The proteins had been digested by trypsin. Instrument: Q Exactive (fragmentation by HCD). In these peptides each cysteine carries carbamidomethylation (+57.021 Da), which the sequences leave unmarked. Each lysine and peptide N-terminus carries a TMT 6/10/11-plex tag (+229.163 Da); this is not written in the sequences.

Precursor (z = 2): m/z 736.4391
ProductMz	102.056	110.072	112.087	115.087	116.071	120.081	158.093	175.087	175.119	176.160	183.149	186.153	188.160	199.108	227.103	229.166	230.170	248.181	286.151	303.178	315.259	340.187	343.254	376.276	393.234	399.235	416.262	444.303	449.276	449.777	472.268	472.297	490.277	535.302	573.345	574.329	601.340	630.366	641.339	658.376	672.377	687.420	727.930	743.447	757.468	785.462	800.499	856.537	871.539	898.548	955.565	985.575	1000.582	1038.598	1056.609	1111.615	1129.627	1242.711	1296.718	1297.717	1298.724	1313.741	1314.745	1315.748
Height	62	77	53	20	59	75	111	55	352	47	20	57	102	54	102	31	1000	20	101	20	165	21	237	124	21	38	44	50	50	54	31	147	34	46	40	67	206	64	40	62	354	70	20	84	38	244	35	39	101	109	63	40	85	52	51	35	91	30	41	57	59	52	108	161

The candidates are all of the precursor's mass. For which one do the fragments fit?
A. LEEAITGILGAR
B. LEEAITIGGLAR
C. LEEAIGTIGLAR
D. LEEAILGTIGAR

Option D, LEEAILGTIGAR.

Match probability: 99%
Matched peaks: 230.17 whole tag, 672.38 b(4), 175.12 y(1), 785.46 b(5), 343.25 b(1), 601.34 b(3), 315.26 a(1), 472.30 b(2), 158.09 y(1)-NH3, 898.55 b(6), 871.54 y(9), 286.15 y(3)-NH3, 1129.63 y(11), 1000.58 y(10), 687.42 y(7), 574.33 y(6), 955.57 b(7), 102.06 immonium E, 112.09 immonium R-NH3, 1038.60 b(8)-H2O, 1056.61 b(8), 444.30 a(2), 416.26 y(4), 573.35 a(3), 757.47 a(5), 399.24 y(4)-NH3, 1111.62 y(11)-H2O, 800.50 y(8), 303.18 y(3), 727.93 prec-NH3^2+